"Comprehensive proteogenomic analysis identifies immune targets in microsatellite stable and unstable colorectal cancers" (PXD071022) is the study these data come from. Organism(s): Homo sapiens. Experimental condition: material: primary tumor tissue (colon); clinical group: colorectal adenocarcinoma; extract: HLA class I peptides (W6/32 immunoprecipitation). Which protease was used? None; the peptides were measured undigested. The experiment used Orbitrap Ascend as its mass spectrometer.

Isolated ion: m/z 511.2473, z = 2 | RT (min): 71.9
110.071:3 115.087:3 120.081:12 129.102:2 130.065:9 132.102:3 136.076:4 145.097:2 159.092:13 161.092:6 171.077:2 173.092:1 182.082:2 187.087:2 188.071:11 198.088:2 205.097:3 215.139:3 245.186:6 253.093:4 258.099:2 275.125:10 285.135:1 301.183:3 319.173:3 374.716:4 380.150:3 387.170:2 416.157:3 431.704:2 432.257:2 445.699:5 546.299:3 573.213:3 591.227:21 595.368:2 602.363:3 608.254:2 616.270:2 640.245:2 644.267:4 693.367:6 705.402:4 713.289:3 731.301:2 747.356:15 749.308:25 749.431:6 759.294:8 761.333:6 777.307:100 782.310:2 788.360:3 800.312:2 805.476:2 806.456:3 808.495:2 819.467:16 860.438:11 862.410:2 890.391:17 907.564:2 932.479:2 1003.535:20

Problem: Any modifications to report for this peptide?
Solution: None to report.

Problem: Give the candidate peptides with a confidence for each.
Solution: HHGSGDWLL [99%]

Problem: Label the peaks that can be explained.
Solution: 110.071 [H immonium]; 132.102 [y1]; 159.092 [W immonium]; 245.186 [y2]; 275.125 [b2]; 380.150 [b7-H2O^2]; 445.699 [b8^2]; 573.213 [b6-H2O]; 591.227 [b6]; 749.308 [a7]; 759.294 [b7-H2O]; 777.307 [b7]; 890.391 [b8]

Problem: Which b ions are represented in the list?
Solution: b2, b6, b7 and b8.

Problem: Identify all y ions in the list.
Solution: y1 and y2.

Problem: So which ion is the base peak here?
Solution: The ion b7 accounts for m/z 777.307: the first 7 residues (HHGSGDW), charge 1+.

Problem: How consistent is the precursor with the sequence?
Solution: Against the calculated m/z of 511.2461, the error is +2.3 ppm.